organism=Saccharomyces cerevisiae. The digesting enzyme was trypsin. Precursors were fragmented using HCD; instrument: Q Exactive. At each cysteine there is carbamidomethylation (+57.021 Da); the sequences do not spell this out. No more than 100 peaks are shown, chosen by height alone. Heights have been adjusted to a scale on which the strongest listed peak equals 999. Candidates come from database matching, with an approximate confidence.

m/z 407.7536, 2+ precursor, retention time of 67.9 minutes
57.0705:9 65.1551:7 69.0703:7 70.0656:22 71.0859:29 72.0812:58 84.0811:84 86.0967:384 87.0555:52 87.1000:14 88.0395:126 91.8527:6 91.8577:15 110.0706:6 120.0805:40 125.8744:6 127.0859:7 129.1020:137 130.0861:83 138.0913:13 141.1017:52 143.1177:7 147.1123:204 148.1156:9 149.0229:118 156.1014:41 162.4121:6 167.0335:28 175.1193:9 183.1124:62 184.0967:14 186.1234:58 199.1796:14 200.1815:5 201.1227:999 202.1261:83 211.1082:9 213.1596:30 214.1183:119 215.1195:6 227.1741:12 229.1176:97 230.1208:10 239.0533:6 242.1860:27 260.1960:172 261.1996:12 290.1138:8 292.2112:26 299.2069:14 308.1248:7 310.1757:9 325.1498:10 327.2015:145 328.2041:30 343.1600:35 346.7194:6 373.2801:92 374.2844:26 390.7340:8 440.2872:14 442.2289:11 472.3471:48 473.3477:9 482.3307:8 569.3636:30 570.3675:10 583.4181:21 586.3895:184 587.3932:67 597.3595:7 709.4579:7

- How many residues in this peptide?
  It contains 7 residues.

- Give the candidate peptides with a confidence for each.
  DLNVLLK (secure)

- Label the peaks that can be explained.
  147.1123 = y1 +K | 260.1960 = y2 +L | 373.2801 = y3 +L | 472.3471 = y4 +V | 586.3895 = y5 +N | 229.1176 = b2 +DL | 343.1600 = b3 +N | 442.2289 = b4 +V | 129.1020 = y1-18 | 130.0861 = y1-17 | 242.1860 = y2-18 | 569.3636 = y5-17 | 211.1082 = b2-18 | 325.1498 = b3-18 | 88.0395 = a1 | 201.1227 = a2 | 186.1234 = NV-28 internal | 199.1796 = LL-28 internal | 213.1596 = VL internal | 214.1183 = NV internal | 227.1741 = LL internal | 327.2015 = LNV internal | 440.2872 = LNVL internal | 72.0812 = immonium V | 84.0811 = immonium K-17 | 86.0967 = immonium L/I | 87.0555 = immonium N | 87.1000 = immonium L/I+i | 148.1156 = y1+i | 202.1261 = a2+i | 215.1195 = NV internal+i | 230.1208 = b2+i | 261.1996 = y2+i | 328.2041 = LNV internal+i | 374.2844 = y3+i | 473.3477 = y4+i | 570.3675 = y5-17+i | 587.3932 = y5+i

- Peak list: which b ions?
  b2, b3 and b4.